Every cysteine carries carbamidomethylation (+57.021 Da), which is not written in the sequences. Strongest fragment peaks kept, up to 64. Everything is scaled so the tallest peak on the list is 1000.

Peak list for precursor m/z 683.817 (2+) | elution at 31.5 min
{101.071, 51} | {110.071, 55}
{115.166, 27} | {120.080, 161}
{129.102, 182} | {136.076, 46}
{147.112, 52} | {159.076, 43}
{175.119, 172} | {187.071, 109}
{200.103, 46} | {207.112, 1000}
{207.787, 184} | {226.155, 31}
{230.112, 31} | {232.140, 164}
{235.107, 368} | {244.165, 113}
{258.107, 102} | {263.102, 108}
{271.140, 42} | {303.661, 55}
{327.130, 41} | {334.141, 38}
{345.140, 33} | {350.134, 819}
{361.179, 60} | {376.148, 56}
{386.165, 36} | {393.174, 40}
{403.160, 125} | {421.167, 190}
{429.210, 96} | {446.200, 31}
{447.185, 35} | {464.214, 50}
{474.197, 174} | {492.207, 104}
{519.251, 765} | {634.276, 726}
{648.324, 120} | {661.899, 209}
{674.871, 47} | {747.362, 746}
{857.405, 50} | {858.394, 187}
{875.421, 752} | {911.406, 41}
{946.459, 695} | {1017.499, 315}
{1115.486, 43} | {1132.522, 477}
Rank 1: SFDAAQIDGSEAR, probability 0.99
Modifications: none | Calculated monoisotopic mass: 1365.6161 Da | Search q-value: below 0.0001
Peak labels:
175.12 y1
519.25 y5
634.28 y6
747.36 y7
875.42 y8
946.46 y9
1017.50 y10
1132.52 y11
235.11 b2
350.13 b3
421.17 b4
492.21 b5
857.41 y8-H2O
858.39 y8-NH3
429.21 y8-H2O(2+)
1115.49 y11-NH3
403.16 b4-H2O
474.20 b5-H2O
207.11 a2
393.17 a4
464.21 a5
159.08 int DA-CO
187.07 int DA
200.10 int AQ
258.11 int DAA
263.10 int FD
271.14 int AAQ
334.14 int FDA
345.14 int GSEA
386.17 int DAAQ
101.07 Imm-Q
120.08 Imm-F

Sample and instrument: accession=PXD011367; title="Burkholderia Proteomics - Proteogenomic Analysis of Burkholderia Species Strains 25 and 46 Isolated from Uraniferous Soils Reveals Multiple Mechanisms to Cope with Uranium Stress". Derived from Burkholderia sp. H5.7(2011). Experimental condition: strain: SRS-46; genome: SAMN08567954; material: cells; treatment: uranyl nitrate; dose: 1000 µM uranium; time: 1 day; medium: 4 M medium with 0.04% yeast extract. The enzyme used for digestion was trypsin. Mass spectrometer: Q Exactive.